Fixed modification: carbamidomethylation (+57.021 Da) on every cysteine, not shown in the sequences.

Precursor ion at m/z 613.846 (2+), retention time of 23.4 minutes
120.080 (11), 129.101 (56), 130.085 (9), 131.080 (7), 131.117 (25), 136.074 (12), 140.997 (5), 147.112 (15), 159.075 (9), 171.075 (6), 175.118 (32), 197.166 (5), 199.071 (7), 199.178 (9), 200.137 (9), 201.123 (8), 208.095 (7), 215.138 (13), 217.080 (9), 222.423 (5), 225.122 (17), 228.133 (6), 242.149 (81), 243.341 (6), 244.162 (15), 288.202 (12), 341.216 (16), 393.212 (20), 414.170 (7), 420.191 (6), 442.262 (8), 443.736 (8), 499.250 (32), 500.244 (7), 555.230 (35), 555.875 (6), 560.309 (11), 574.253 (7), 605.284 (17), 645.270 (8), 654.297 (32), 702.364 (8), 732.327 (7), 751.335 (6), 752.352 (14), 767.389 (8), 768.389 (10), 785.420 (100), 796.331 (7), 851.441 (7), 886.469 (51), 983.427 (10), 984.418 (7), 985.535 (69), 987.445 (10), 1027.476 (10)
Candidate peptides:
#1 IQVTPQGSQIR (confidence 99%)
Formula: C52H91N17O17; Matched intensity: 49%; Protein match: Protein tincar (CELE_K09F5.6, A0A5E4LWH3); Location: 671-681; Taxon: Caenorhabditis elegans
Assignments: y7 = 785.420; b2 = 242.149; y9 = 985.535; y8 = 886.469; y1 = 175.118; y7^2 = 393.212; b2-NH3 = 225.122; b3 = 341.216; y2 = 288.202; y5 = 560.309; y7-NH3 = 768.389; internal-QV-CO = 200.137; y8^2 = 443.736; internal-VT = 201.123; b4 = 442.262; internal-QV = 228.133

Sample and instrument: The sample is from Caenorhabditis elegans. The sample: material: embryos; treatment: heat stress (26 °C); extract: GFP-Trap immunoprecipitation. The proteins were cleaved with trypsin. Spectra were acquired by HCD fragmentation; the instrument was Orbitrap Exploris 480.